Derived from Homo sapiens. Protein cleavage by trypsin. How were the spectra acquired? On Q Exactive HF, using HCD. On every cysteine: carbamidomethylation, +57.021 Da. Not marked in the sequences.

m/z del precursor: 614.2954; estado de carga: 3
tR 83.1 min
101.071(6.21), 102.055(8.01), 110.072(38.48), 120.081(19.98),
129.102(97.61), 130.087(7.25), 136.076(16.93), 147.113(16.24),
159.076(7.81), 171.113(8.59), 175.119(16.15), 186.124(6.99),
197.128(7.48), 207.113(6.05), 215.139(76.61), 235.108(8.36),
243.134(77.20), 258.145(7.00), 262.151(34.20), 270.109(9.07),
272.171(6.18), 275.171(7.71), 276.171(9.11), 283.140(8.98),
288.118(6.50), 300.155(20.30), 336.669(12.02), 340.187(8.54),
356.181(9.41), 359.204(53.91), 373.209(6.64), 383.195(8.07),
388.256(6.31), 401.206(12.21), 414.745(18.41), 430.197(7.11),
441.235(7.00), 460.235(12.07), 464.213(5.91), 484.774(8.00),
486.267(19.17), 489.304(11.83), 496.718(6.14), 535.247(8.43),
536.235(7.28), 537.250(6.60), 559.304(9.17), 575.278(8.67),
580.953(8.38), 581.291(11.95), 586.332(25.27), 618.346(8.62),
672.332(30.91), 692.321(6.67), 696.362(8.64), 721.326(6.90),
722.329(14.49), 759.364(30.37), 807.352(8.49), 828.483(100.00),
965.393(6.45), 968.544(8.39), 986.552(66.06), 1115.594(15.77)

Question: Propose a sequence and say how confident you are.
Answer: {"DGKYDLDFKSPTDPSR": "99%"}

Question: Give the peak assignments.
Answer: 175.119 = y1, 262.151 = y2, 359.204 = y3, 575.278 = y5, 672.332 = y6, 336.669 = y6^2, 759.364 = y7, 464.213 = b4, 692.321 = b6, 807.352 = b7, 283.140 = b3-H2O, 120.081 = F immonium, 136.076 = Y immonium
Probable co-eluting peptide: IEGTPLETIQK [z=2] - 147.113 = y1, 243.134 = b2, 275.171 = y2, 300.155 = b3, 388.256 = y3, 401.206 = b4, 489.304 = y4, 618.346 = y5, 828.483 = y7, 986.552 = y9, 1115.594 = y10